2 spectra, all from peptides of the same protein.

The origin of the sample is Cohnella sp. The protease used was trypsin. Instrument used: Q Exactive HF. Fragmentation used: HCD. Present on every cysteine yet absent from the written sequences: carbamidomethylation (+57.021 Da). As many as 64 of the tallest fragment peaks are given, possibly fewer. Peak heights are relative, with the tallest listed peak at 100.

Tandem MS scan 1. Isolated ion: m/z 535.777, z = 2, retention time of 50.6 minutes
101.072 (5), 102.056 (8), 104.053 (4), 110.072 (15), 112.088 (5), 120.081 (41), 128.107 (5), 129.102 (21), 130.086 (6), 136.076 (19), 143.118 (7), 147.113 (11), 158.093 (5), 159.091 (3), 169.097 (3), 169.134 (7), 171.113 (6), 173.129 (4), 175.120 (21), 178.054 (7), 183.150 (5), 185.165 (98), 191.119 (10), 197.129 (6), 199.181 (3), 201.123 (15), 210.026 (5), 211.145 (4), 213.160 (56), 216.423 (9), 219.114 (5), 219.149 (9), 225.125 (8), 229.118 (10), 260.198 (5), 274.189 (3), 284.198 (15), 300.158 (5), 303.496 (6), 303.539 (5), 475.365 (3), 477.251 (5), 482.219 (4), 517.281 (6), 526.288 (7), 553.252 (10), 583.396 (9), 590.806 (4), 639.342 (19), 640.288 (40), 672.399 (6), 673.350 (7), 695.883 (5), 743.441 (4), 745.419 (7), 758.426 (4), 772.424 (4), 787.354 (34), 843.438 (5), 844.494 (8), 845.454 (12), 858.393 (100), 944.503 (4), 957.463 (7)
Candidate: LVAFSACFR
Certainty: firm
Peak annotations: y7 858.393 | a2 185.165 | b2 213.160 | immonium F 120.081 | y5 640.288 | y6 787.354 | y1 175.120 | b3 284.198 | int(AF-CO) 191.119 | y4 553.252 | y8 957.463 | int(VA-CO) 143.118 | int(VA) 171.113 | int(AF) 219.114 | immonium R-NH3 112.088 | y1-NH3 158.093 | y3 482.219

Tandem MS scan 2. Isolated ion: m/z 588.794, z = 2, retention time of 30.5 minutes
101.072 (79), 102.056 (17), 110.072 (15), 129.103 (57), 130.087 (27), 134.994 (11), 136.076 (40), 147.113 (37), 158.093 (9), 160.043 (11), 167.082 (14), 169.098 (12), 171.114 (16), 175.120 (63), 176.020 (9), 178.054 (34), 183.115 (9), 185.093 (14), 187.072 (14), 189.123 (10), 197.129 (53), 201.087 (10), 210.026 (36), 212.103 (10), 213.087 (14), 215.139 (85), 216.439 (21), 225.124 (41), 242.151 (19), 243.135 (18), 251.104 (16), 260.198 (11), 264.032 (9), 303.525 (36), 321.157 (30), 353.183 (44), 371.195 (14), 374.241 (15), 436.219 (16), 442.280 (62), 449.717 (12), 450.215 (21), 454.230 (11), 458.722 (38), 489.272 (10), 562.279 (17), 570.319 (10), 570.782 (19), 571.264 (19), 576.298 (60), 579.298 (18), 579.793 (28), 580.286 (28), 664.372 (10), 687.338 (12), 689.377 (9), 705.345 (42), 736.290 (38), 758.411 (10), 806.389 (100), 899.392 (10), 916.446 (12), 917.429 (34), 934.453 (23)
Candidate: ELQTESDNLK
Certainty: firm
Peak annotations: y7 806.389 | a2 215.139 | immonium Q 101.072 | y5 576.298 | y1-H2O 129.103 | b3-H2O 353.183 | y6 705.345 | b2-H2O 225.124 | y8-H2O 2+ 458.722 | y1 147.113 | y8-NH3 917.429 | precursor-NH3 2+ 580.286 | precursor-H2O 2+ 579.793 | y1-NH3 130.087 | y8 934.453 | int(LQ) 242.151 | b2 243.135 | a1 102.056 | y3 374.241 | b3 371.195 | y8-H2O 916.446 | y6-H2O 687.338 | y2 260.198 | b4-H2O 454.230 | y4 489.272

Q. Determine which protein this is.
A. Serine--tRNA ligase (serS, A0ABT6TR63, Cohnella hashimotonis).

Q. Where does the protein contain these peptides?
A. ELQTESDNLK (40-49), LVAFSACFR (254-262).

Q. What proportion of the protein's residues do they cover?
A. Of the 428 residues in the protein, the peptides cover 19, or 4%.